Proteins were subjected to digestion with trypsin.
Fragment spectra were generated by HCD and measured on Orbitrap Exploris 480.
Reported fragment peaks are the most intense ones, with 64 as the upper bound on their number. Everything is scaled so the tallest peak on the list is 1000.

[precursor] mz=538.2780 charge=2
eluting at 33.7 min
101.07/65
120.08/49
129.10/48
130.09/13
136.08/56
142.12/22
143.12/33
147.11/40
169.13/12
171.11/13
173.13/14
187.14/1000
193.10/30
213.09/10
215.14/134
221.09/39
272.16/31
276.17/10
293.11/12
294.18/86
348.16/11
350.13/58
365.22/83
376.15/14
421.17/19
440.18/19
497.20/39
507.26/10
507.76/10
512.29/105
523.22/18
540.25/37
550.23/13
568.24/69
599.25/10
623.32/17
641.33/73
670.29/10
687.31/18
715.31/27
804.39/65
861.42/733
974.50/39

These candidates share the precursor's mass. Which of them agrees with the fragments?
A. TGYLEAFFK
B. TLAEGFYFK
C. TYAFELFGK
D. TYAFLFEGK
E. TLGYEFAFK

E
Matched ions (b and y): 5 for A, 5 for B, 2 for C, 2 for D and 10 for E.

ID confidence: 0.99
Annotated peaks: 187.14 = a2, 861.42 = y7, 215.14 = b2, 512.29 = y4, 294.18 = y2, 365.22 = y3, 641.33 = y5, 804.39 = y6, 350.13 = internal GYE, 136.08 = immonium Y, 120.08 = immonium F, 129.10 = y1-H2O, 147.11 = y1, 497.20 = internal GYEF, 974.50 = y8, 221.09 = internal GY, 143.12 = internal LG-CO, 272.16 = b3, 193.10 = internal GY-CO, 440.18 = internal YEF, 623.32 = y5-H2O, 171.11 = internal LG, 130.09 = y1-NH3, 293.11 = internal YE, 348.16 = internal EFA, 276.17 = y2-H2O